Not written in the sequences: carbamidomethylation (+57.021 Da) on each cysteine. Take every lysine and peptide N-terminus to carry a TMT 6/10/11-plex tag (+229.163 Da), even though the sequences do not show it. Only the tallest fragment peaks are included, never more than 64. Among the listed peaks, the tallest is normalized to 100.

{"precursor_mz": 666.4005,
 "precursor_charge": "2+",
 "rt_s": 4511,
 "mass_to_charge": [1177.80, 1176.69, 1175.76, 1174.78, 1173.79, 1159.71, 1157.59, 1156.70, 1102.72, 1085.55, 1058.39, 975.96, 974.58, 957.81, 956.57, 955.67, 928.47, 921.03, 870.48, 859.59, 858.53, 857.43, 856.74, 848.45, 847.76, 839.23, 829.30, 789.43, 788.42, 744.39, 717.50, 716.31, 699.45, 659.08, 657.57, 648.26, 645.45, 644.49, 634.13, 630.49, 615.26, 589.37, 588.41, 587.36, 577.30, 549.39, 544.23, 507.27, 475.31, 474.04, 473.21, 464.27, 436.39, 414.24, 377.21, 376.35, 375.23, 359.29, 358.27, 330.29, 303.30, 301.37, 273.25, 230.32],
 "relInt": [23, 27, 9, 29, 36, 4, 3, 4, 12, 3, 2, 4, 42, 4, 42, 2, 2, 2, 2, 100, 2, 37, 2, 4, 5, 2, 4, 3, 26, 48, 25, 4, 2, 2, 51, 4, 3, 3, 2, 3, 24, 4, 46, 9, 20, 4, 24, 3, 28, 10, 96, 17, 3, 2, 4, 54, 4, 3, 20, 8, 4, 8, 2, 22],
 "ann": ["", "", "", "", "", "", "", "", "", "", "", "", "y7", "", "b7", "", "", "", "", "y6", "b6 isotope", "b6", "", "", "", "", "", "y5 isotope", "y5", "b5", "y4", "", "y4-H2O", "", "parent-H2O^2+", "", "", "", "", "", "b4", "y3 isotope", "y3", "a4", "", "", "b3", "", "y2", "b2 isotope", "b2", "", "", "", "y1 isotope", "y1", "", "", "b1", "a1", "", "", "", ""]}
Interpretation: QDAAELVK (99%)
Mods: only the fixed ones
Chemical formula: C53[13C]8H104N12[15N]2O18
Explained intensity: 70%
Backbone bonds with an ion: 7 of 7
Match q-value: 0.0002
From protein: RhoGEF domain (PAPYR_6273, A0ABQ8UHZ3)
Position in protein: 16-23
Organism: Paratrimastix pyriformis
Order taken from the database: none

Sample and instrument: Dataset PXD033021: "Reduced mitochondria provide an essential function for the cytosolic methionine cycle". The analysed material came from Paratrimastix pyriformis. The sample: material: cells; tmt channels: differential centrifugation subcellular fractions (LOPIT). Protein cleavage by trypsin. Instrument: Orbitrap Fusion, CID. Fragment tolerance: 0.5 m/z.